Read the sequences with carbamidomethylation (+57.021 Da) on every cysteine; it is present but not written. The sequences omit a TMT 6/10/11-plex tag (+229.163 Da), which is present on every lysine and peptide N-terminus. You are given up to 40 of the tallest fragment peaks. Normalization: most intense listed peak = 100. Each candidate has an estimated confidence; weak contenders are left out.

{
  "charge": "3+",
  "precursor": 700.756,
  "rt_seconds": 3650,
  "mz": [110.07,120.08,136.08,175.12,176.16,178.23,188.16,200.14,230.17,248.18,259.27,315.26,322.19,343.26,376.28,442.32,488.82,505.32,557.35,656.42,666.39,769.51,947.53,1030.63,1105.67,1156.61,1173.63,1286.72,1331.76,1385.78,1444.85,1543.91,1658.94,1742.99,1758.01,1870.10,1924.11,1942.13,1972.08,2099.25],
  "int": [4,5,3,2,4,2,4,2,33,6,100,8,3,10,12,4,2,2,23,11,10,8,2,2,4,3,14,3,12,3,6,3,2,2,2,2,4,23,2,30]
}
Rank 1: LVDVLPEENKEK (prob. 0.99)
Molecular formula: C86[13C]12H165N18[15N]3O28; Intensity explained: 40%; Bonds covered: 9 of 11; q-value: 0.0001; Protein's organism: Bacillus subtilis; Precursor neutral mass: 2099.246 Da
Peak assignments:
mz,ion
376.28,y1 +K
505.32,y2 +E
488.82,y4^2 +NK
1105.67,y5 +E
1331.76,y7 +PE
666.39,y7^2
1444.85,y8 +L
1543.91,y9 +V
1658.94,y10 +D
1758.01,y11 +V
343.26,b1 +L
442.32,b2 +V
557.35,b3 +D
656.42,b4 +V
769.51,b5 +L
315.26,a1
230.17,whole tag

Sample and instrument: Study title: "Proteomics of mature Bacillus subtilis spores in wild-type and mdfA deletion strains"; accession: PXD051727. The sample was obtained from Bacillus subtilis PY79. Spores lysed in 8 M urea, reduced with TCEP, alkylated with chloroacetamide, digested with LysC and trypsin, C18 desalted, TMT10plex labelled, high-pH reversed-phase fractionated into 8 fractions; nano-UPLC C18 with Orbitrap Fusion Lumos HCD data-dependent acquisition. Conditions of this sample: strain: PY79; material: mature spores; extract: high pH reversed-phase peptide fraction; fraction: 4. Digest: trypsin.